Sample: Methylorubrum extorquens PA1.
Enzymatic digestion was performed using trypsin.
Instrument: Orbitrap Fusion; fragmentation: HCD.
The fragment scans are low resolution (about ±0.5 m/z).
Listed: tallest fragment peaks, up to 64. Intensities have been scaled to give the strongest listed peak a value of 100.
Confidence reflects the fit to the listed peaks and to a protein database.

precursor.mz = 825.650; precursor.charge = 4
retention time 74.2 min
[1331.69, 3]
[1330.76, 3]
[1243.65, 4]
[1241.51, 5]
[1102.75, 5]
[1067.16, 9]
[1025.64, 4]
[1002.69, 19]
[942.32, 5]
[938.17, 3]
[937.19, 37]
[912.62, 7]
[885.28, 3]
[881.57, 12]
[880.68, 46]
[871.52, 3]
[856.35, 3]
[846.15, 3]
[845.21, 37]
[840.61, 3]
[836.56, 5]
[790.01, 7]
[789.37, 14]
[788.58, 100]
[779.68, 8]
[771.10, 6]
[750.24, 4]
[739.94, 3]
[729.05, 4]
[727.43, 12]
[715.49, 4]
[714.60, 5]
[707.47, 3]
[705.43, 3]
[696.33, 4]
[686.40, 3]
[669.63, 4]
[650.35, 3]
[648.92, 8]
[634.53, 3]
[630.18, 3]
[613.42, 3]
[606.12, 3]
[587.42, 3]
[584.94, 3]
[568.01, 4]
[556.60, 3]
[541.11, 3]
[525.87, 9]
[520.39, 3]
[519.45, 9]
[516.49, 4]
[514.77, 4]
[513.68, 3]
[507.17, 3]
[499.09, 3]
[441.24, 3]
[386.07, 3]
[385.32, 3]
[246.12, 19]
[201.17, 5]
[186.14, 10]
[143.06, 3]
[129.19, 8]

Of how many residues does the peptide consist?
32 residues long.

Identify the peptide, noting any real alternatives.
GKPASDQLDLAAEMLALPGNRDTTAEDGTDAR, probability 99%

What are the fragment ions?
246.12 (y2), 519.45 (y5), 634.53 (y6), 739.94 (y14^2), 788.58 (y15^2), 845.21 (y16^2), 880.68 (y17^2), 937.19 (y18^2), 1002.69 (y19^2), 1067.16 (y20^2), 1102.75 (y21^2), 186.14 (b2), 441.24 (b5), 912.62 (b9), 1025.64 (b10), 648.92 (b13^2), 714.60 (b14^2), 771.10 (b15^2), 520.39 (y5+i)

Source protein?
Aminotransferase class I/II-fold pyridoxal phosphate-dependent enzyme (KEC54_03685, A0AAX3WJD6), residues 38 to 69 (shared; other genes: 2).

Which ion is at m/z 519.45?
m/z 519.45 is labelled y5, which refers to the last 5 residues (GTDAR), charge 1+.

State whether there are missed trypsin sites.
1 (after R21).

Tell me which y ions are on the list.
y2, y5, y6, y14, y15, y16, y17, y18, y19, y20 and y21.